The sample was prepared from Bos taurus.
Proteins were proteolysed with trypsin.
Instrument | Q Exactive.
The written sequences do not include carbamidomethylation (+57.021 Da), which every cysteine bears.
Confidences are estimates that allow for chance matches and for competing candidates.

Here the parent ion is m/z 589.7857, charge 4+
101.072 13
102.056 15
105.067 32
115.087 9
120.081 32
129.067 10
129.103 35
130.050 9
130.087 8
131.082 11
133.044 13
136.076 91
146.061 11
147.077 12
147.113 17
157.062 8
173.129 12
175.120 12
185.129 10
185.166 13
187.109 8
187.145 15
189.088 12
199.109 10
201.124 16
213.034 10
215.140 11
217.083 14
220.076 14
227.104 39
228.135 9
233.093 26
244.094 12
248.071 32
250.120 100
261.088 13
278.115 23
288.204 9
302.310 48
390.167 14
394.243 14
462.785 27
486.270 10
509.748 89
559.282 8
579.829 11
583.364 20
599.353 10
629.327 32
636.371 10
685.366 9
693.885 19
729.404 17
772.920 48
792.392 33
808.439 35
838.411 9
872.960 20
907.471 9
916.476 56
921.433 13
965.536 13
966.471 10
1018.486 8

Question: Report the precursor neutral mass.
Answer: Taking the proton mass 1.00728 off the m/z and then multiplying by 4 gives 2355.114 Da.

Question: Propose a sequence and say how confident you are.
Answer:
1. NYSCSEASADLEKLREENLK [99%]

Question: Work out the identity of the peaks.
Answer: 147.113 [y1 +K] | 579.829 [y9^2] | 636.371 [y10^2 +L] | 693.885 [y11^2 +D] | 729.404 [y12^2 +A] | 772.920 [y13^2 +S] | 808.439 [y14^2 +A] | 872.960 [y15^2 +E] | 916.476 [y16^2 +S] | 278.115 [b2 +NY] | 129.103 [y1-H2O] | 130.087 [y1-NH3] | 685.366 [y11-NH3^2] | 907.471 [y16-H2O^2] | 261.088 [b2-NH3] | 250.120 [a2] | 102.056 [imm E] | 133.044 [imm C(cam)] | 136.076 [imm Y]

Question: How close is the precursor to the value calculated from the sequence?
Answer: Calculated m/z 589.7826 implies an error of +5.3 ppm.

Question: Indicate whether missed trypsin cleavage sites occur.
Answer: Cleavage did not occur after K13 and R15; the total is 2.

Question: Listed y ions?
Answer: y1, y9, y10, y11, y12, y13, y14, y15 and y16.